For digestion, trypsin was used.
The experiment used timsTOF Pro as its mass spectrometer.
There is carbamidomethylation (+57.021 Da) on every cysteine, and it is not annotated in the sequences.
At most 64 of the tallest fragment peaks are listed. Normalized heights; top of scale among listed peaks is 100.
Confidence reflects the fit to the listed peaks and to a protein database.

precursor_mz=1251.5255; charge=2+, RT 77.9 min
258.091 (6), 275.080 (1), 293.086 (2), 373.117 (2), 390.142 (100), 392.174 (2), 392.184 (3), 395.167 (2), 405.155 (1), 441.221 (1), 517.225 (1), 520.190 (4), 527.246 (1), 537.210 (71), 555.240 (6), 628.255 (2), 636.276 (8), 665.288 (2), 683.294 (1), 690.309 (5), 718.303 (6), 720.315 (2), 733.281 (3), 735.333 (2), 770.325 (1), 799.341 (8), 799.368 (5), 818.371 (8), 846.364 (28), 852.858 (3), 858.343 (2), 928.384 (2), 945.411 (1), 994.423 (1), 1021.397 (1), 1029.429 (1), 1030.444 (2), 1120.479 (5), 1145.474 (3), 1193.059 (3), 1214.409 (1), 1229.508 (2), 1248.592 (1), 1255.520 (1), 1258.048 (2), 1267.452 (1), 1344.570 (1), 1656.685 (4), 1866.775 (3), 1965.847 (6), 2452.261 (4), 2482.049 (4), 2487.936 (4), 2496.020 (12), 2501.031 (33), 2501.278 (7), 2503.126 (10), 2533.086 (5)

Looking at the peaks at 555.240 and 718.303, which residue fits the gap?
gap=163.063; residue=tyrosine (Y); residue mass=163.063

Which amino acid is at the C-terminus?
Asparagine (N)

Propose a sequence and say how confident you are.
IYDYYQPSDQAETEYVFPCN, probability 99%

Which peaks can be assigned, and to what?
258.091 -> int(PC), 275.080 -> y2-H2O, 293.086 -> y2, 373.117 -> y3-NH3, 390.142 -> y3, 392.184 -> b3, 405.155 -> int(FPC), 520.190 -> y4-NH3, 527.246 -> a4, 537.210 -> y4, 555.240 -> b4, 628.255 -> int(PSDQAE), 636.276 -> y5, 690.309 -> a5, 718.303 -> b5, 799.341 -> y6, 818.371 -> a6, 846.364 -> b6, 928.384 -> y7, 1029.429 -> y8, 1030.444 -> b8, 1145.474 -> b9, 1229.508 -> y10, 1255.520 -> b10-H2O, 1344.570 -> b11, 1656.685 -> y14, 1866.775 -> b15, 1965.847 -> b16